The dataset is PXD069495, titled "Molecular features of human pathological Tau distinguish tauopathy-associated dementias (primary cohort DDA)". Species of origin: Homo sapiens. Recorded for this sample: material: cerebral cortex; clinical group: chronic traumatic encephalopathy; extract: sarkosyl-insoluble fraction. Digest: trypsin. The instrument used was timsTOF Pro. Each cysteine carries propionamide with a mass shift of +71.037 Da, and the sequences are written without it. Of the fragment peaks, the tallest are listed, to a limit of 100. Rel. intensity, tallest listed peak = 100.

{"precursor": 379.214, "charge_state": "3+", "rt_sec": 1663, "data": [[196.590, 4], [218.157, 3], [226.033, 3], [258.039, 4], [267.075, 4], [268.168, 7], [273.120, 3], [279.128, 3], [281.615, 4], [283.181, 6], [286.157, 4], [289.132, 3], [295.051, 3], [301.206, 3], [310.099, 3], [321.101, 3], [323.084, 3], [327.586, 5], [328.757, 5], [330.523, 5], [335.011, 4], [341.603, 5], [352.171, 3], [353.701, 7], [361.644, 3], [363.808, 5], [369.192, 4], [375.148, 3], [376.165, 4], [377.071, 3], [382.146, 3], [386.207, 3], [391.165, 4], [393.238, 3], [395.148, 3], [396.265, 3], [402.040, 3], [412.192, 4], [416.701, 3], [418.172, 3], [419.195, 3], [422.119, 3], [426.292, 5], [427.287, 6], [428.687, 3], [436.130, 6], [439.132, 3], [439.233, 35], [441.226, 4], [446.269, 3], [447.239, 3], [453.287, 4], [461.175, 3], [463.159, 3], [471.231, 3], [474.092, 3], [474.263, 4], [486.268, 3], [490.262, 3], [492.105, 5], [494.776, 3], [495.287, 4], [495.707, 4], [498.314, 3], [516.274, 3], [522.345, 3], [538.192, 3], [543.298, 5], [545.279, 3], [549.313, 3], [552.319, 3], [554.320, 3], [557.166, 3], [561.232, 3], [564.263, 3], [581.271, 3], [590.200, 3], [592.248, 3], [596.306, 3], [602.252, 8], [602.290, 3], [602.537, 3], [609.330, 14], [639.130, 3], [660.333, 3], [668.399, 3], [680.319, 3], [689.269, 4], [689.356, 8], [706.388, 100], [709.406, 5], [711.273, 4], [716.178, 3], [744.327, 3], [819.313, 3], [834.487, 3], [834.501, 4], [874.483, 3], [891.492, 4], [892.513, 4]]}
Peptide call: FPGKPGIYTR
Confidence in the match: very high, 99%
Mods: none; Theoretical neutral mass: 1134.6186 Da; Intensity explained: 38%; Protein: Apolipoprotein B-100 (APOB, P04114); Location: 4204-4213; Order taken from the database: Y8-R10
Peak identities:
268.168	int(PGI)
353.701	y6++
396.265	int(KPGI)
439.233	y3
486.268	y9-NH3++
494.776	y9++
552.319	y4
609.330	y5
689.356	y6-NH3
706.388	y6
834.487	y7
874.483	y8-NH3
891.492	y8